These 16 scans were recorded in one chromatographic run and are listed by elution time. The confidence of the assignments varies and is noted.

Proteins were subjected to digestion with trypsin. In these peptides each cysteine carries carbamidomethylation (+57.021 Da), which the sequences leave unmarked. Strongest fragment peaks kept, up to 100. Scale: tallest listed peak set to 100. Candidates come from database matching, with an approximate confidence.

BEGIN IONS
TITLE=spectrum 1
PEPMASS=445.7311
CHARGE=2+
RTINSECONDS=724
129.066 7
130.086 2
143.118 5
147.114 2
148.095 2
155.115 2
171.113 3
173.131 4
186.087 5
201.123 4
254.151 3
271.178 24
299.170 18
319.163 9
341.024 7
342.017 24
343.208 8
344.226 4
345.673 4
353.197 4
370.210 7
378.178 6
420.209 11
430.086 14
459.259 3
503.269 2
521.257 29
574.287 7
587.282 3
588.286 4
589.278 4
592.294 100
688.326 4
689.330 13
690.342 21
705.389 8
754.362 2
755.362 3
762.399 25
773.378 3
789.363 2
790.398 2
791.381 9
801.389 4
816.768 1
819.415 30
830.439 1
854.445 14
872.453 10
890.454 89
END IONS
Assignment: AGGLATTGDK - secure
Marked peaks: 147.11 -> y1, 319.16 -> y3, 420.21 -> y4, 521.26 -> y5, 592.29 -> y6, 705.39 -> y7, 353.20 -> y7++, 762.40 -> y8, 819.42 -> y9, 129.07 -> b2, 186.09 -> b3, 299.17 -> b4, 370.21 -> b5, 130.09 -> y1-NH3, 574.29 -> y6-H2O, 271.18 -> a4, 890.45 -> prec, 143.12 -> int(GL-CO), 171.11 -> int(GL)

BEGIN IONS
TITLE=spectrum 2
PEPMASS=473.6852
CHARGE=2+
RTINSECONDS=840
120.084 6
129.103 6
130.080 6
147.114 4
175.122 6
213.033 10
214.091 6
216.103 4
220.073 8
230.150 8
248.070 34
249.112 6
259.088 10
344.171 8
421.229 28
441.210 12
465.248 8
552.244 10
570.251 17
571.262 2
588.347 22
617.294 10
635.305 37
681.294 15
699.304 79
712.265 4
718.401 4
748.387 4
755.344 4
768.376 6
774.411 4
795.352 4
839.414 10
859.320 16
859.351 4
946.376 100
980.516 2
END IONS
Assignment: SCEEFM(ox)K - secure
Marked peaks: 147.11 -> y1, 441.21 -> y3, 570.25 -> y4, 699.30 -> y5, 859.32 -> y6, 248.07 -> b2, 230.15 -> y2-CH4SO, 552.24 -> y4-H2O, 681.29 -> y5-H2O, 220.07 -> a2, 120.08 -> F immonium

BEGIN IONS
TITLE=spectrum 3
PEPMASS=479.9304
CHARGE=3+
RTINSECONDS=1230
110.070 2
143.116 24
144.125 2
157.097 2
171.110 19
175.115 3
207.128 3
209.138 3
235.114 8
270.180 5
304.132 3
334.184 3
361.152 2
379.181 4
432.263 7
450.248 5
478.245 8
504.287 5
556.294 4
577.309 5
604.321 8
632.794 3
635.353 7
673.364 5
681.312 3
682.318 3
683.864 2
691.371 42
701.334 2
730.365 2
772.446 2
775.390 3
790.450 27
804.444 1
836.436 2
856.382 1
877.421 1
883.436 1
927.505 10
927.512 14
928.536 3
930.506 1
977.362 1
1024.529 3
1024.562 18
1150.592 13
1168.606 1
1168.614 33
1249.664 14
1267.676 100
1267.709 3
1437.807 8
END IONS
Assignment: AVVGSPHVSTASAVR - secure
Marked peaks: 432.26 -> y4, 691.37 -> y7, 790.45 -> y8, 927.51 -> y9, 1024.56 -> y10, 556.29 -> y11++, 1168.61 -> y12, 1267.68 -> y13, 683.86 -> y14++, 171.11 -> b2, 270.18 -> b3, 673.36 -> y7-H2O, 772.45 -> y8-H2O, 1150.59 -> y12-H2O, 1249.66 -> y13-H2O, 143.12 -> a2, 157.10 -> int(VG), 110.07 -> H immonium

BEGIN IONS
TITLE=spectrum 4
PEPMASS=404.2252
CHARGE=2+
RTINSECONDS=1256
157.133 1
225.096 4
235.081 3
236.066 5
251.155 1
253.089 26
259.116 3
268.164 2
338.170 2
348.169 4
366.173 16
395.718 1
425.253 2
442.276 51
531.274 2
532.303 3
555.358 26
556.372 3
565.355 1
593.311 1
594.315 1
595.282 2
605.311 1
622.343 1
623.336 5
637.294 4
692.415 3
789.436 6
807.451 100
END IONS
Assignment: DHLPGLR - probable
Marked peaks: 442.28 -> y4, 555.36 -> y5, 692.42 -> y6, 253.09 -> b2, 366.17 -> b3, 425.25 -> y4-NH3, 235.08 -> b2-H2O, 348.17 -> b3-H2O, 225.10 -> a2, 395.72 -> prec-NH3++, 268.16 -> int(LPG)

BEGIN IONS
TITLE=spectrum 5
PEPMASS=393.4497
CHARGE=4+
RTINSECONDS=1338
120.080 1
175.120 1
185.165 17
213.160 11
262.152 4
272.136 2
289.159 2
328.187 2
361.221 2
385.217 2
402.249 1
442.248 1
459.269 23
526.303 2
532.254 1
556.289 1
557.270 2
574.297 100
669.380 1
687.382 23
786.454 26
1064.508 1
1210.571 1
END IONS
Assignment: LMHTHQTVDFVSR - probable
Marked peaks: 175.12 -> y1, 262.15 -> y2, 361.22 -> y3, 532.25 -> b9++, 1210.57 -> b10, 120.08 -> F immonium

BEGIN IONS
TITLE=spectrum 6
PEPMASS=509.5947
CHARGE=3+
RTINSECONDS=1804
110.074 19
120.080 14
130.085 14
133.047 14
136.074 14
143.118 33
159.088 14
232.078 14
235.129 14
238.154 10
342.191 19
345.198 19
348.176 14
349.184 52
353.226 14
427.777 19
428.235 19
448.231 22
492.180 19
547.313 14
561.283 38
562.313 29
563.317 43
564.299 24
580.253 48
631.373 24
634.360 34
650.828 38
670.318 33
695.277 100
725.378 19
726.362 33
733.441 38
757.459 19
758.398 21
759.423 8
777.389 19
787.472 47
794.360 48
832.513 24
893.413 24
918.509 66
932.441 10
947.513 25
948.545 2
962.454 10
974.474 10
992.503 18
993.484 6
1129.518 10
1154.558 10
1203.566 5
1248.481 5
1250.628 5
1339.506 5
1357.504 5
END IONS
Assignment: GLQVHVVVDACSSR - probable
Marked peaks: 349.18 -> y3, 580.25 -> y5, 695.28 -> y6, 794.36 -> y7, 893.41 -> y8, 634.36 -> b6, 733.44 -> b7, 832.51 -> b8, 947.51 -> b9, 492.18 -> y4-NH3, 974.47 -> y9-H2O, 670.32 -> y12-NH3++, 726.36 -> y13-H2O++, 143.12 -> a2, 232.08 -> int(AC), 110.07 -> H immonium

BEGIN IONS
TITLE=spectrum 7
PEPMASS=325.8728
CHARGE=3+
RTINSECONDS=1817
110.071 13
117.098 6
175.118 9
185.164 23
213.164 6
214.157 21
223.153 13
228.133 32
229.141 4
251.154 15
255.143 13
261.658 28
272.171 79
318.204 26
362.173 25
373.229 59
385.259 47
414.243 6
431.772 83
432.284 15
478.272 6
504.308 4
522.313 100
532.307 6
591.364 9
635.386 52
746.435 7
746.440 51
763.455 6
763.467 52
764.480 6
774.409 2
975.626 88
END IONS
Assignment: LVQIHIPR - secure
Marked peaks: 175.12 -> y1, 272.17 -> y2, 385.26 -> y3, 522.31 -> y4, 261.66 -> y4++, 318.20 -> y5++, 763.46 -> y6, 431.77 -> y7++, 213.16 -> b2, 591.36 -> b5, 255.14 -> y2-NH3, 504.31 -> y4-H2O, 746.44 -> y6-NH3, 185.16 -> a2, 228.13 -> int(VQ), 110.07 -> H immonium

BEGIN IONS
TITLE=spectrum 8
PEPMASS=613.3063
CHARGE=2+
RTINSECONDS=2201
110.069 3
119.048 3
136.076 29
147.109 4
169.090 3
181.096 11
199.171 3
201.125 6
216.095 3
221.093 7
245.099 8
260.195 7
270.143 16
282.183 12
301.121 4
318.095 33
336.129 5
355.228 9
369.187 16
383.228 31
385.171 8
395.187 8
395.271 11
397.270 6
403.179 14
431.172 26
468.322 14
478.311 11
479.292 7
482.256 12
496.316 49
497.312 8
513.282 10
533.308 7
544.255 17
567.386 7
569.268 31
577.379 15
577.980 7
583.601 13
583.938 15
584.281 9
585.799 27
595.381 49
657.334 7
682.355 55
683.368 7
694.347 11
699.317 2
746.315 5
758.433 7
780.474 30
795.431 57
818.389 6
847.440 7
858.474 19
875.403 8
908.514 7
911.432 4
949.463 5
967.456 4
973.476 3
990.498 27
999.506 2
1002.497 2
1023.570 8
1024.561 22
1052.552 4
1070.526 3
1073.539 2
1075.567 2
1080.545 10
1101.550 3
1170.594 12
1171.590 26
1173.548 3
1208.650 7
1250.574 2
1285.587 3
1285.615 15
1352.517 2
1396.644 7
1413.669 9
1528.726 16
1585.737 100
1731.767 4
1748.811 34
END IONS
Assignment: SDDIILSSGYR - probable
Marked peaks: 569.27 -> y5, 682.36 -> y6, 795.43 -> y7, 908.51 -> y8, 318.10 -> b3, 431.17 -> b4, 544.26 -> b5, 657.33 -> b6, 403.18 -> a4, 136.08 -> Y immonium

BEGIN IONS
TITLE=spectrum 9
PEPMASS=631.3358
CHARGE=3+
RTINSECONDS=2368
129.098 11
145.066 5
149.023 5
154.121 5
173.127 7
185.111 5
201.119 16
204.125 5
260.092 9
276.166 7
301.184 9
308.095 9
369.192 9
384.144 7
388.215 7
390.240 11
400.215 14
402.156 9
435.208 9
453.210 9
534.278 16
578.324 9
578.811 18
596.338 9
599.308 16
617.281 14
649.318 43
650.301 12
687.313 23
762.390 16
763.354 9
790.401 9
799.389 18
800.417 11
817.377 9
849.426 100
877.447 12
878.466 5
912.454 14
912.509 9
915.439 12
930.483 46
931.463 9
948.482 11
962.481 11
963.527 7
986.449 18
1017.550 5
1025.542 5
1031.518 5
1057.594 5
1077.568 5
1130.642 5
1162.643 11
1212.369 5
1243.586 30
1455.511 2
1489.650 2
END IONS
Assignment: TKGDNTISLISIDSGSGVK - probable
Marked peaks: 390.24 -> y4, 534.28 -> y6, 649.32 -> y7, 762.39 -> y8, 849.43 -> y9, 1162.64 -> y12, 617.28 -> b6, 930.48 -> b9, 1057.59 -> y11-H2O, 799.39 -> b8-H2O, 1025.54 -> b10-H2O

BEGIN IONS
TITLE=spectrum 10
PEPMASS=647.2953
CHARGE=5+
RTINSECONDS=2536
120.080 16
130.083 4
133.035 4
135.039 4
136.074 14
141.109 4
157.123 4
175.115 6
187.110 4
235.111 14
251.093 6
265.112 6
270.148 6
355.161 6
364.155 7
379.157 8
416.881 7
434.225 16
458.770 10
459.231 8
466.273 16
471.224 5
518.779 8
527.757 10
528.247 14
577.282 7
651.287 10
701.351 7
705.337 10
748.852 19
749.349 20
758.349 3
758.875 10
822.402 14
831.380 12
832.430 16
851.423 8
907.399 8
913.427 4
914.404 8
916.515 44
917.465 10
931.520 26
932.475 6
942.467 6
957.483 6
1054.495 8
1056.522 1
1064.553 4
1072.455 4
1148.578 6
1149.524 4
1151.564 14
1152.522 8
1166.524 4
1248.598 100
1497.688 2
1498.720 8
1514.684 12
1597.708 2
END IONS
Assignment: TLTHEHLTMTFDSFYCPPPPCHEVTSK - uncertain
Marked peaks: 1054.50 -> y9, 527.76 -> y9++, 1151.56 -> y10, 1248.60 -> y11, 832.43 -> b7, 1514.68 -> b13, 831.38 -> b14++, 705.34 -> b12-H2O++, 748.85 -> b13-H2O++, 120.08 -> F immonium, 136.07 -> Y immonium, 749.35 -> b13-H2O++ iso1

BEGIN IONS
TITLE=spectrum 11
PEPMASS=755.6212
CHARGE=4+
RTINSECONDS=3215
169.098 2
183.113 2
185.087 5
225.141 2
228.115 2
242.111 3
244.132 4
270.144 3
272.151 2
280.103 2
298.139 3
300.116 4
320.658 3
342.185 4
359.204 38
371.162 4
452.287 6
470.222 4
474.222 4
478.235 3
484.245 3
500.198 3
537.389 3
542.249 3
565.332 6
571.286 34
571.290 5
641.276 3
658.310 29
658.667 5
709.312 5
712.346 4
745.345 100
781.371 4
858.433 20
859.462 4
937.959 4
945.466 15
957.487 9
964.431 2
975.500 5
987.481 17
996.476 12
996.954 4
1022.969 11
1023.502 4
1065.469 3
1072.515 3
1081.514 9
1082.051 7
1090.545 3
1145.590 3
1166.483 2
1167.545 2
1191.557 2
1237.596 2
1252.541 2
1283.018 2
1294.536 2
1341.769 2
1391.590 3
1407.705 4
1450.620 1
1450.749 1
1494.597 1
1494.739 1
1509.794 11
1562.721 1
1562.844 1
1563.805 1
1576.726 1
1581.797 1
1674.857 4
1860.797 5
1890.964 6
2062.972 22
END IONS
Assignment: IGPSEVENALMEHPAVSETAVISSPDPSR - probable
Marked peaks: 359.20 -> y3, 474.22 -> y4, 571.29 -> y5, 658.31 -> y6, 745.35 -> y7, 858.43 -> y8, 957.49 -> y9, 484.25 -> b5, 712.35 -> b7, 996.48 -> b19++, 2062.97 -> b20, 1081.51 -> b21++, 641.28 -> y6-NH3, 320.66 -> y6-H2O++, 996.95 -> y19-NH3++, 987.48 -> b19-H2O++, 1022.97 -> b20-H2O++, 1072.52 -> b21-H2O++, 169.10 -> int(PA), 242.11 -> int(GPS), 300.12 -> int(SPD)

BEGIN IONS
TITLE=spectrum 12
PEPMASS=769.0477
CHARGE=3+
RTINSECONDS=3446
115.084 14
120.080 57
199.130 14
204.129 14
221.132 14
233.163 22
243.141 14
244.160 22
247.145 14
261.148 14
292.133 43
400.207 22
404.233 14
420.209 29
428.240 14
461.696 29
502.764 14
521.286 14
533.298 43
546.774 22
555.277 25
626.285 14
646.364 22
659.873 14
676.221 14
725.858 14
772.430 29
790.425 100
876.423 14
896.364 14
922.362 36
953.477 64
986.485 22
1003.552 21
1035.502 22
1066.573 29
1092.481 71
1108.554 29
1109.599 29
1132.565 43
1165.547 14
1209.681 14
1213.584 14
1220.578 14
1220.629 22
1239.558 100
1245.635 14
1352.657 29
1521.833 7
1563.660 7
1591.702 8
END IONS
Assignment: INHPESEDLGFLYGSILTDGK - probable
Marked peaks: 420.21 -> y4, 533.30 -> y5, 646.36 -> y6, 790.43 -> y8, 953.48 -> y9, 1066.57 -> y10, 461.70 -> b8++, 1092.48 -> b10, 1239.56 -> b11, 1352.66 -> b12, 772.43 -> y8-H2O, 120.08 -> F immonium

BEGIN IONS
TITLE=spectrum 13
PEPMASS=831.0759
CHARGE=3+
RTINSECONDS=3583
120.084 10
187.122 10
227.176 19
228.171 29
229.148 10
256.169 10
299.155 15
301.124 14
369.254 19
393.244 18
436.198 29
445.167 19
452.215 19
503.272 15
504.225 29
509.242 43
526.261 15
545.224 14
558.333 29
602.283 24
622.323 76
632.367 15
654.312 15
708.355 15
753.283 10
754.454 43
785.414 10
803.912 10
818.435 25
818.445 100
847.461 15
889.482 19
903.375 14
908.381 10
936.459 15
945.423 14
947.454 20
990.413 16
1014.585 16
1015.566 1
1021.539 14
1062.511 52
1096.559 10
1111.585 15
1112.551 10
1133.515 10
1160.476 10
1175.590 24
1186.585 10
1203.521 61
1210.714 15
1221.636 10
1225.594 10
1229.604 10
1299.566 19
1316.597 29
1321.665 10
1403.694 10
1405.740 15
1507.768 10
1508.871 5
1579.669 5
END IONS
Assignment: YGGWVDQNSPVLLDEPVLGSM(ox)AK - probable
Marked peaks: 452.22 -> y4, 509.24 -> y5, 622.32 -> y6, 818.45 -> y8, 1062.51 -> y10, 1175.59 -> y11, 1203.52 -> b11, 903.38 -> b8-NH3, 990.41 -> b9-NH3, 445.17 -> int(DQNS)

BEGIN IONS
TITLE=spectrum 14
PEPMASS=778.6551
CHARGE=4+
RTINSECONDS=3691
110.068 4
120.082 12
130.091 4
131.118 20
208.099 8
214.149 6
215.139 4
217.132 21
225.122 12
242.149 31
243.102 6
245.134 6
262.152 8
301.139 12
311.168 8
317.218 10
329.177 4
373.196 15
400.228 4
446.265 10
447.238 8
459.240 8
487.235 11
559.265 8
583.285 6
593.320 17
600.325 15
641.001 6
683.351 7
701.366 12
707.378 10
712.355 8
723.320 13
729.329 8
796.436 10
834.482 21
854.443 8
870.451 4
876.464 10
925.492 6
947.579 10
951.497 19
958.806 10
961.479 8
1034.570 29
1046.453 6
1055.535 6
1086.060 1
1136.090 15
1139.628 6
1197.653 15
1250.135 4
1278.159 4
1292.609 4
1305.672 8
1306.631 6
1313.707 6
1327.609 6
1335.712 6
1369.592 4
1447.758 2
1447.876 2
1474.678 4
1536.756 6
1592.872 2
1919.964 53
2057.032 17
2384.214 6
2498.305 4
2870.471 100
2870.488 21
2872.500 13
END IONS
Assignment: IQPFQNLTLHPACSGLHYSLQLFEGLK - secure
Marked peaks: 317.22 -> y3, 446.27 -> y4, 593.32 -> y5, 834.48 -> y7, 1034.57 -> y9, 1197.65 -> y10, 796.44 -> y14++, 1919.96 -> y17, 2057.03 -> y18, 1136.09 -> y20++, 2384.21 -> y21, 2498.31 -> y22, 2870.47 -> y25, 242.15 -> b2, 951.50 -> y17-H2O++, 225.12 -> b2-NH3, 925.49 -> b8-NH3, 215.14 -> int(LT), 701.37 -> int(PFQNLT), 110.07 -> H immonium, 120.08 -> F immonium

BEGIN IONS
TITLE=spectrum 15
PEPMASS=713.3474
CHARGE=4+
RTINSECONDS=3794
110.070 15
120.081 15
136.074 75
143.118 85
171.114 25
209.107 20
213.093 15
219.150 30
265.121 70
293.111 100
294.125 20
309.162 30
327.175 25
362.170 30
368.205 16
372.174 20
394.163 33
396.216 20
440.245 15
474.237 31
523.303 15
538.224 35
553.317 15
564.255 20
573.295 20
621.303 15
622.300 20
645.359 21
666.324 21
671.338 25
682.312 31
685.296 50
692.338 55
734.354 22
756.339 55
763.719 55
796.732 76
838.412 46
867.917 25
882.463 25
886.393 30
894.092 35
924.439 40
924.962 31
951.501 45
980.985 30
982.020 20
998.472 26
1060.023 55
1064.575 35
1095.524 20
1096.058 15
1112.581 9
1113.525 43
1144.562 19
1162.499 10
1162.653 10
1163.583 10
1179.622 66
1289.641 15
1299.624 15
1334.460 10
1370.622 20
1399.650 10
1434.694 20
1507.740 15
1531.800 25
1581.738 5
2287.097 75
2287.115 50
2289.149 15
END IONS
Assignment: GIYETPAGTILYHAHLDIEAFTM(ox)DR - secure
Marked peaks: 538.22 -> y4, 685.30 -> y5, 756.34 -> y6, 998.47 -> y8, 682.31 -> y11++, 1434.69 -> y12, 924.44 -> y15++, 980.99 -> y16++, 1060.02 -> y18++, 1095.52 -> y19++, 2287.12 -> y20, 796.73 -> y21+++, 894.09 -> y23+++, 171.11 -> b2, 621.30 -> y5-CH4SO, 692.34 -> y6-CH4SO, 143.12 -> a2, 394.16 -> int(YET), 110.07 -> H immonium, 120.08 -> F immonium, 136.07 -> Y immonium

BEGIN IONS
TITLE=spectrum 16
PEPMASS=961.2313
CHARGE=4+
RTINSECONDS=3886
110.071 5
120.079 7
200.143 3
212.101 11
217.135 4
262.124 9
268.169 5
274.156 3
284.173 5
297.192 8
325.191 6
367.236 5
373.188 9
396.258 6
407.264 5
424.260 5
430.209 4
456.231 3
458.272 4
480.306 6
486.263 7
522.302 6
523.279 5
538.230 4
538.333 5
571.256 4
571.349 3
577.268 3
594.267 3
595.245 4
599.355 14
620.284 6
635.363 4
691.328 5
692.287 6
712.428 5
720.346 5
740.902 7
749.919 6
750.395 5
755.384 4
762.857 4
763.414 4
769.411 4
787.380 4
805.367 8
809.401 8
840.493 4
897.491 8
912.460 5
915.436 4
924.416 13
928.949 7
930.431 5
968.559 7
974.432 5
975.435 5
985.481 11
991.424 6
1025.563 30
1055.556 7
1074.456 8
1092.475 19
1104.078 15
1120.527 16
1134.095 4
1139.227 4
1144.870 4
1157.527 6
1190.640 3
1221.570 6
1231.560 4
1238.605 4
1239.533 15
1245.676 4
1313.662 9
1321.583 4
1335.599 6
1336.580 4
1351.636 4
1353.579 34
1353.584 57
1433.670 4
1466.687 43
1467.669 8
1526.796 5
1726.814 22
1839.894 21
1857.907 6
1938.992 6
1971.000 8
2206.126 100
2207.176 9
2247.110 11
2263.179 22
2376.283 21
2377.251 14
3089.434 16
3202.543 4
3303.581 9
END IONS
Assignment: DPNPMHIDATFNIIGPGLVLSNPDRPCHQIDLFK - probable
Marked peaks: 407.26 -> y3, 522.30 -> y4, 1313.66 -> y10, 1726.81 -> y14, 1839.89 -> y15, 1938.99 -> y16, 2206.13 -> y19, 2263.18 -> y20, 2376.28 -> y21, 692.29 -> b6, 805.37 -> b7, 991.42 -> b9, 1092.48 -> b10, 1239.53 -> b11, 620.28 -> b11++, 1353.58 -> b12, 1466.69 -> b13, 1074.46 -> b10-H2O, 538.23 -> b10-NH3++, 1335.60 -> b12-H2O, 1336.58 -> b12-NH3, 3303.58 -> b30-NH3, 212.10 -> int(PN), 367.24 -> int(PGLV), 594.27 -> int(PMHID), 110.07 -> H immonium, 120.08 -> F immonium